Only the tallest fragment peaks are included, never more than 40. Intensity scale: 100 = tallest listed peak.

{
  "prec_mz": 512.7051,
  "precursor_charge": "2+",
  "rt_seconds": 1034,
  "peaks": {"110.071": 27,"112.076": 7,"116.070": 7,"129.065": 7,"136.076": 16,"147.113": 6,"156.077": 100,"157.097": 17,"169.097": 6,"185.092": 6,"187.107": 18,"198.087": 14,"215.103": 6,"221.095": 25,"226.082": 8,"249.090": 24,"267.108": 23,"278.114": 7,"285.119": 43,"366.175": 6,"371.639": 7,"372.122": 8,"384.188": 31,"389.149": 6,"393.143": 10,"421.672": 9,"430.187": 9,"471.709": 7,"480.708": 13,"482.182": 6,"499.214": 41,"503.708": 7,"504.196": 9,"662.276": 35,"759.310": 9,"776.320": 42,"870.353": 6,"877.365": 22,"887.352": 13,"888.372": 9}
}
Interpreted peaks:
m/z 156.077: y1
m/z 285.119: y2
m/z 776.320: y6
m/z 499.214: y4
m/z 662.276: y5
m/z 384.188: y3
m/z 110.071: immonium H
m/z 221.095: a2
m/z 249.090: b2
m/z 267.108: y2-H2O
m/z 877.365: y7
m/z 187.107: internal-DV-CO
m/z 136.076: immonium Y
m/z 480.708: parent-CH4SO(2+)
m/z 393.143: internal-NYD
m/z 430.187: y7-H2O(2+)
m/z 504.196: parent-NH3(2+)
m/z 278.114: internal-NY
m/z 215.103: internal-DV
m/z 185.092: b2-CH4SO
m/z 366.175: y3-H2O
Match: M(ox)TNYDVEH, confident
Formula: C42H61N11O17S
Bonds covered: 7 of 7
From protein: Annexin A6 (ANXA6, P08133)
Species: Homo sapiens
Precursor neutral mass: 1023.396 Da
Residues the ladder does not order: none

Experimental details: Sample species: Homo sapiens. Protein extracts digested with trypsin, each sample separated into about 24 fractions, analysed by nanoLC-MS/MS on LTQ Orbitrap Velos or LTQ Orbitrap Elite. The data were collected using HCD fragmentation.